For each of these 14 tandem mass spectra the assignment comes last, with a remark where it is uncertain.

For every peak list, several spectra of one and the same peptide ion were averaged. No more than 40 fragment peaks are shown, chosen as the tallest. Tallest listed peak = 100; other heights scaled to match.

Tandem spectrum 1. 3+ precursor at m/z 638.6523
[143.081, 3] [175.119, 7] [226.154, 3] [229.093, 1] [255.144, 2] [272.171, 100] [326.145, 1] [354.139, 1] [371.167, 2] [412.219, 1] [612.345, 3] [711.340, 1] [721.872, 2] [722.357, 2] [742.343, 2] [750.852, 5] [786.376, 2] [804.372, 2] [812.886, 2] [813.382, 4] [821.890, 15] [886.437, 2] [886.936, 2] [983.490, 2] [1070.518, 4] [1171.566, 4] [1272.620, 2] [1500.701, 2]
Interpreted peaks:
y1: 175.119
y2: 272.171
y5: 612.345
y14++: 721.872
y18++: 886.437
b2: 143.081
b5: 371.167
b18++: 821.890
y2-NH3: 255.144
b5-NH3: 354.139
b18-H2O++: 812.886
b18-NH3++: 813.382
internal-PK: 226.154
internal-GGN: 229.093
internal-APKD: 412.219
y18++ isotope: 886.936
First choice: AAGGNTTSGSKGQNAPKDPR [good, 90%]
Chemical formula: C76H128N28O30 | Intensity explained: 83%

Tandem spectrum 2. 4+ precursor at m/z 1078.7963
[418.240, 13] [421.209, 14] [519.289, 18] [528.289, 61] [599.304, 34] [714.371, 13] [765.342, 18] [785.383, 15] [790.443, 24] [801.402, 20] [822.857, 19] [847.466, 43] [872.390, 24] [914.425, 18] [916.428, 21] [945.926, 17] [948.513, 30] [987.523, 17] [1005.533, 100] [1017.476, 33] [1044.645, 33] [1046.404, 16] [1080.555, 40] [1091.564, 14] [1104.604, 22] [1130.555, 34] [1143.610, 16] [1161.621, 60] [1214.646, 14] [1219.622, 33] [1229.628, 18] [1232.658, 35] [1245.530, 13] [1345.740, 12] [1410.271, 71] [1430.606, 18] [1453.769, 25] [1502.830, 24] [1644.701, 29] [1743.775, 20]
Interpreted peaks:
y5: 528.289
y6: 714.371
y7: 801.402
y8: 916.428
y9: 1017.476
y10: 1130.555
y11: 1229.628
b11: 1091.564
b12: 1219.622
First choice: AGSATRPFFGVQPALVDNEGN(deam)PLKGATEGSLVITDSWPGQAR [speculative, 30%] / AGSATRPFFGVQPALVDN(deam)EGNPLKGATEGSLVITDSWPGQAR [speculative, 30%]

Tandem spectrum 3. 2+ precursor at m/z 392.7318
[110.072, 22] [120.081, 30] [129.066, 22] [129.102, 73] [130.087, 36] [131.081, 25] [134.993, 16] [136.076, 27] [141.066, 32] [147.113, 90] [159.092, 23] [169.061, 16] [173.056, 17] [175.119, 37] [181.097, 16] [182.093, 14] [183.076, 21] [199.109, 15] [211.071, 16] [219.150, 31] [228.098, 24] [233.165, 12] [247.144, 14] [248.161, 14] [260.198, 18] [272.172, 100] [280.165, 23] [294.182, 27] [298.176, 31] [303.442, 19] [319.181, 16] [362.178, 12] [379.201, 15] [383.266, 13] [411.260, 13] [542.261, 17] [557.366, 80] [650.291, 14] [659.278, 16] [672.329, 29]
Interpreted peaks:
y1: 147.113
y2: 260.198
y5: 557.366
b2: 228.098
y1-H2O: 129.102
y1-NH3: 130.087
b2-NH3: 211.071
internal-PTV-H2O: 280.165
internal-PTV: 298.176
internal-PTVI: 411.260
First choice: (ac)-ANPTVIK [firm, 99%]
Chemical formula: C35H61N9O11 | Intensity explained: 37%

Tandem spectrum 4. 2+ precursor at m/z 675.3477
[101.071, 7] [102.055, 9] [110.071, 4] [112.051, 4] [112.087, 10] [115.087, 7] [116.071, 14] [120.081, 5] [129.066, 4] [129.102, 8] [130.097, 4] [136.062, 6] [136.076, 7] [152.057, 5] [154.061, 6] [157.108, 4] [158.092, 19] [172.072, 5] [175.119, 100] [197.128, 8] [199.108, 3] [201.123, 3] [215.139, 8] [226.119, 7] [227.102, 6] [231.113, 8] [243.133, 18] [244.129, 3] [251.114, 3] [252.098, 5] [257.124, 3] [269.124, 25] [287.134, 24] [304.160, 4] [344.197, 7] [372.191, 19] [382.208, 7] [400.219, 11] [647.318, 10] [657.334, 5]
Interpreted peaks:
y7: 647.318
b2: 129.066
b3: 257.124
y1-H2O: 129.102
y2-NH3: 201.123
y8-NH3++: 372.191
a2: 101.071
imm. Y: 136.076
First choice: AGQYGIIPGSMGAK [tentative, 60%]

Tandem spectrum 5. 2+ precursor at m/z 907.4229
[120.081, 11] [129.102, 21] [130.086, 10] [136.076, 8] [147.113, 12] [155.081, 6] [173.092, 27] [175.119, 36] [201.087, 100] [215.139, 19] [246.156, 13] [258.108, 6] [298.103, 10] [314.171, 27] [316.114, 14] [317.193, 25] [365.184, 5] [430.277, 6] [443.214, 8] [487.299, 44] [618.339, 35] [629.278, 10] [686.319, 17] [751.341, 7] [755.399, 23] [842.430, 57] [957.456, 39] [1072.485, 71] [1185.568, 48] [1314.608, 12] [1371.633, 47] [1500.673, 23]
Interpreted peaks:
y1: 175.119
y2: 246.156
y3: 317.193
y4: 430.277
y5: 487.299
y6: 618.339
y7: 755.399
y8: 842.430
y9: 957.456
y10: 1072.485
y11: 1185.568
y12: 1314.608
y13: 1371.633
y13++: 686.319
y14: 1500.673
b2: 201.087
b3: 314.171
b4: 443.214
b6: 629.278
a2: 173.092
internal-EGE-H2O: 298.103
internal-EGE: 316.114
First choice: AEIEGEIDDSHMGLAAR [firm, 99%]
Chemical formula: C74H120N22O29S | Intensity explained: 87%

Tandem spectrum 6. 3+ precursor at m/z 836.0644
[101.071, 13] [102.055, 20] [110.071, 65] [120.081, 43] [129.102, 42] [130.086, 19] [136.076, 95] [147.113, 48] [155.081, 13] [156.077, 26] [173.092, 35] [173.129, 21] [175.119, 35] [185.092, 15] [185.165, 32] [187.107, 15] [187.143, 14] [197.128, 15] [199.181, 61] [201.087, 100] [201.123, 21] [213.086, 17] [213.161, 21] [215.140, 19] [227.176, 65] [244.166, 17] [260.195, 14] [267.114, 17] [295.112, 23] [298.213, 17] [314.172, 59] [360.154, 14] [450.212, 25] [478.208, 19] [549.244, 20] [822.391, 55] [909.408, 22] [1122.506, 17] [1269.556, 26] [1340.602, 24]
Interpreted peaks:
y1: 156.077
y6: 822.391
y9: 1122.506
y10: 1269.556
y11: 1340.602
y16++: 909.408
b2: 201.087
b3: 314.172
a2: 173.092
internal-PS: 185.092
internal-IV-CO: 185.165
internal-II-CO: 199.181
internal-PD: 213.086
internal-IV: 213.161
internal-II: 227.176
internal-PDAGH: 478.208
internal-PDAGHA: 549.244
imm. E: 102.055
imm. H: 110.071
imm. F: 120.081
imm. Y: 136.076
First choice: AEIIVYPDAGHAFNADYRPSYH [good, 90%]
Chemical formula: C115H160N30O34 | Intensity explained: 67%

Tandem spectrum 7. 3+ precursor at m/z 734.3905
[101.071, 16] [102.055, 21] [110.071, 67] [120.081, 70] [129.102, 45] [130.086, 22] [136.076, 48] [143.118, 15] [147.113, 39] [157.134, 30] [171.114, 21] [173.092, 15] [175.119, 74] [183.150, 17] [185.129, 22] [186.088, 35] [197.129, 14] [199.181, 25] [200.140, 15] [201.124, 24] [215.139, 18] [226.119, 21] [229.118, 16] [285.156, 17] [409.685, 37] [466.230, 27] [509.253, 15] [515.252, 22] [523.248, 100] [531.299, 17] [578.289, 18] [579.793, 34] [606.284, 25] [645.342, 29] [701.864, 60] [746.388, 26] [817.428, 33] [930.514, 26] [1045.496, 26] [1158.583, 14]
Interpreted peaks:
y1: 147.113
y5: 531.299
y7: 645.342
y8: 746.388
y9: 817.428
y10: 930.514
b2: 185.129
b5: 606.284
b7++: 409.685
b8++: 466.230
b9: 1045.496
b9++: 523.248
b10: 1158.583
b10++: 579.793
y1-H2O: 129.102
y1-NH3: 130.086
a2: 157.134
a5: 578.289
internal-AT: 173.092
internal-DI-CO: 201.124
internal-DI: 229.118
imm. H: 110.071
First choice: ALM(ox)HHPDINLILATGGPGMVK [firm, 99%]
Chemical formula: C97H161N27O27S2 | Intensity explained: 57%

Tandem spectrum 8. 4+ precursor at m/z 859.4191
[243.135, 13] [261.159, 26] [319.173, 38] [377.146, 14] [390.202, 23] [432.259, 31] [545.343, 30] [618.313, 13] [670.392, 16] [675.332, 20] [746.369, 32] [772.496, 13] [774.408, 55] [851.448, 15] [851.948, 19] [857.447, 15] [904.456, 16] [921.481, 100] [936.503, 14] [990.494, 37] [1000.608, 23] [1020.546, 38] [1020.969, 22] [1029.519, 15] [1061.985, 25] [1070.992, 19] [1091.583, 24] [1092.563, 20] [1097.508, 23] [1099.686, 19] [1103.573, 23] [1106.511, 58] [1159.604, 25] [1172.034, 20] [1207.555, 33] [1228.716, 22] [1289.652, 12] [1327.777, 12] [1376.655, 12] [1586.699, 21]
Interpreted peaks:
y3: 319.173
y4: 432.259
y5: 545.343
y7: 774.408
y8: 921.481
y9: 1020.546
y10: 1091.583
b20++: 1020.969
y8-NH3: 904.456
y14-H2O++: 746.369
internal-FND: 377.146
First choice: ALEANNGHDGTWIAHPGLADTAMAVFNDILGSR [good, 90%]
Chemical formula: C149H228N44O48S | Intensity explained: 40%

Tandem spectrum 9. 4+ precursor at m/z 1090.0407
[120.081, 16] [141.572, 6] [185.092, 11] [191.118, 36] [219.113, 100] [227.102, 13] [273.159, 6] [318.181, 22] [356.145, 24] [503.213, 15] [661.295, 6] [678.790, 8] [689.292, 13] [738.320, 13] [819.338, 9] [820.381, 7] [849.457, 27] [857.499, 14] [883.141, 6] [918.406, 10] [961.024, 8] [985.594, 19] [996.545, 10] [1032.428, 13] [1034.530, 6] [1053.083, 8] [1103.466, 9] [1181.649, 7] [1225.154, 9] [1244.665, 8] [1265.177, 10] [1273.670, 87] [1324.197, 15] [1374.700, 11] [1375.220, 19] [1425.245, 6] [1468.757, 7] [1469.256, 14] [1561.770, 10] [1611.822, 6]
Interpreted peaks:
y7: 857.499
y8: 985.594
y25++: 1375.220
y27++: 1469.256
y30++: 1611.822
b2: 219.113
b3: 318.181
b7: 820.381
a2: 191.118
internal-PS: 185.092
internal-PE: 227.102
internal-PEE: 356.145
internal-PEEF: 503.213
internal-PEEFW: 689.292
imm. F: 120.081
First choice: AFVPEEFWEVDASTTTPSGEALALQVTHQN(deam)DKPFRPVNK [tentative, 60%]

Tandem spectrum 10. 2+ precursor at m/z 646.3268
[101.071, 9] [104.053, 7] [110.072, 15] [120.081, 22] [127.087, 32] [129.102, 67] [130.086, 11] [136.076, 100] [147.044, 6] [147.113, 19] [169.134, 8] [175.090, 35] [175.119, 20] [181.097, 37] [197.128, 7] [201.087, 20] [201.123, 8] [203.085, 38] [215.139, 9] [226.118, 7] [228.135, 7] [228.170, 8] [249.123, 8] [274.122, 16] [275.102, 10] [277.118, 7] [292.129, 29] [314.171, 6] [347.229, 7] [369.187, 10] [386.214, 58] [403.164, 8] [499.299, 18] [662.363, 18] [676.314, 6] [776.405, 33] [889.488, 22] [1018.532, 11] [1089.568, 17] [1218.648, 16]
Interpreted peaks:
y1: 175.119
y3: 386.214
y4: 499.299
y5: 662.363
y6: 776.405
y7: 889.488
y8: 1018.532
y9: 1089.568
b2: 203.085
b3: 274.122
b4: 403.164
y3-NH3: 369.187
a2: 175.090
internal-AE: 201.087
internal-LN: 228.135
internal-AEL: 314.171
imm. M: 104.053
imm. Y: 136.076
First choice: AMAELNYIPNR [firm, 99%]
Chemical formula: C56H90N16O17S | Intensity explained: 56%

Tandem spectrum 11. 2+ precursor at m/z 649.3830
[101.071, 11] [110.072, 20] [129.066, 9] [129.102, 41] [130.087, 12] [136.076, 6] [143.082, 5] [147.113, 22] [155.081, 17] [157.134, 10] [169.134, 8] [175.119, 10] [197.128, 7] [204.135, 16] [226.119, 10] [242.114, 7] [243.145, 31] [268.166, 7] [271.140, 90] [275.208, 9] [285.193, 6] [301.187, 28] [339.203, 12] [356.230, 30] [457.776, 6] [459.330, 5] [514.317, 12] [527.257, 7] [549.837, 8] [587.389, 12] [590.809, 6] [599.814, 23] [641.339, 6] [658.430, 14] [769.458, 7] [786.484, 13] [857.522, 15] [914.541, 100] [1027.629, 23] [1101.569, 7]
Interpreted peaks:
y1: 147.113
y2: 275.208
y4: 459.330
y6: 587.389
y7: 658.430
y8: 786.484
y9: 857.522
y10: 914.541
y10++: 457.776
y11: 1027.629
y11++: 514.317
y12++: 549.837
b2: 129.066
b4: 271.140
y1-H2O: 129.102
y1-NH3: 130.087
y8-NH3: 769.458
a2: 101.071
a4: 243.145
internal-AA: 143.082
First choice: AGAAIGAQAGAALKK [firm, 99%]
Chemical formula: C56H100N18O17 | Intensity explained: 65%

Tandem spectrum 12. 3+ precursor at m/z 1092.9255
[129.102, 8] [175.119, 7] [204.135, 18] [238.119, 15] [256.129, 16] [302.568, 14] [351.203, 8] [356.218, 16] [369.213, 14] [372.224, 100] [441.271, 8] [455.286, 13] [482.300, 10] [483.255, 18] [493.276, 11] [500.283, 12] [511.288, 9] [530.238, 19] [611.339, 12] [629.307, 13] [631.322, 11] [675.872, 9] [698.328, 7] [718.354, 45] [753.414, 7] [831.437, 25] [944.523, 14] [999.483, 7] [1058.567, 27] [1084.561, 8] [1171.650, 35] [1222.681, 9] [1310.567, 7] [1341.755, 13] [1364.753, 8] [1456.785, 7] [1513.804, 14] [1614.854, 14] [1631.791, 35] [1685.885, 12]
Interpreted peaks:
y2: 204.135
y4: 372.224
y5: 500.283
y6: 631.322
y7: 718.354
y8: 831.437
y9: 944.523
y10: 1058.567
y11: 1171.650
y13: 1341.755
y14: 1456.785
y15: 1513.804
y16: 1614.854
y17: 1685.885
b6: 511.288
b8: 753.414
b14: 1364.753
y1-H2O: 129.102
y5-NH3: 483.255
b6-H2O: 493.276
internal-PGT-H2O: 238.119
internal-PGT: 256.129
internal-ILE: 356.218
internal-PGTI: 369.213
internal-PGTIL: 482.300
internal-PGTILE: 611.339
First choice: AAPGTILEANKQGIQVATGDGILNLLSMQPAGK [firm, 99%]
Chemical formula: C142H242N40O46S | Intensity explained: 75%

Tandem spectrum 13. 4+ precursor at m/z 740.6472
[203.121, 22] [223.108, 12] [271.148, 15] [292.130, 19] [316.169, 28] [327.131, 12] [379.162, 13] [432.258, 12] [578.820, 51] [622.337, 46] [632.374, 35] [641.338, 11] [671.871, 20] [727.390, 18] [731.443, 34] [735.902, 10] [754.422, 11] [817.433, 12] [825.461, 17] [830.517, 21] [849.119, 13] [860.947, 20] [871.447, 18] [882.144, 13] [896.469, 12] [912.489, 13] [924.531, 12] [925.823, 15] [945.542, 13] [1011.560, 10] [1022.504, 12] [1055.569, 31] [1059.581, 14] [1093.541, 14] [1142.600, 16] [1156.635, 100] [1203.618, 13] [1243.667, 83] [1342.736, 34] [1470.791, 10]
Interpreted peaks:
y3: 432.258
y5: 632.374
y6: 731.443
y7: 830.517
y8: 945.542
y9: 1059.581
y10: 1156.635
y10++: 578.820
y11: 1243.667
y11++: 622.337
y12: 1342.736
y12++: 671.871
y13: 1470.791
y13++: 735.902
y14++: 817.433
y15++: 860.947
y16++: 896.469
y23+++: 849.119
y24+++: 882.144
y25+++: 925.823
b3: 316.169
b10: 1055.569
y13-NH3++: 727.390
internal-YQ: 292.130
internal-PND: 327.131
internal-SYQ: 379.162
First choice: AIMVN(deam)GRVVNIASYQVSPNDVVSIREK [fair, 80%] / AIMVNGRVVN(deam)IASYQVSPNDVVSIREK [speculative, 20%]

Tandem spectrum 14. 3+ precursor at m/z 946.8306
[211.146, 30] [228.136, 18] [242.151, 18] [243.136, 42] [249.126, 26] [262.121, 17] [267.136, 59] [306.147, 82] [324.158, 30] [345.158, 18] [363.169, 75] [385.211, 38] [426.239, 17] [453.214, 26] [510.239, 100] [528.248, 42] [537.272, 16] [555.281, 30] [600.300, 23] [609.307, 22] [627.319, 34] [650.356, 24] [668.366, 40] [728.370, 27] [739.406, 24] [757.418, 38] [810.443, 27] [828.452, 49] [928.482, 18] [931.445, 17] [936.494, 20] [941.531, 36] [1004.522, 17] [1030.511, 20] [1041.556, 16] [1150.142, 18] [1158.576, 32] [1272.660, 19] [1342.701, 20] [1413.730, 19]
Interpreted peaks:
y2: 267.136
y3: 324.158
y5: 528.248
y6: 627.319
y20++: 1041.556
b4: 385.211
b8: 757.418
b9: 828.452
b10: 941.531
b19++: 936.494
y2-H2O: 249.126
y3-H2O: 306.147
y4-H2O: 453.214
y5-H2O: 510.239
y6-H2O: 609.307
b6-H2O: 555.281
b7-H2O: 668.366
b8-H2O: 739.406
b9-H2O: 810.443
internal-VQ: 228.136
internal-QL: 242.151
internal-LE: 243.136
internal-GFG: 262.121
internal-GFGT: 363.169
First choice: AALESTLAAITESLKEGDAVQLVGFGTF [good, 90%]
Chemical formula: C127H204N30O43 | Intensity explained: 73%

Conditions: Material from Escherichia coli was analysed. Ions fragmented via HCD.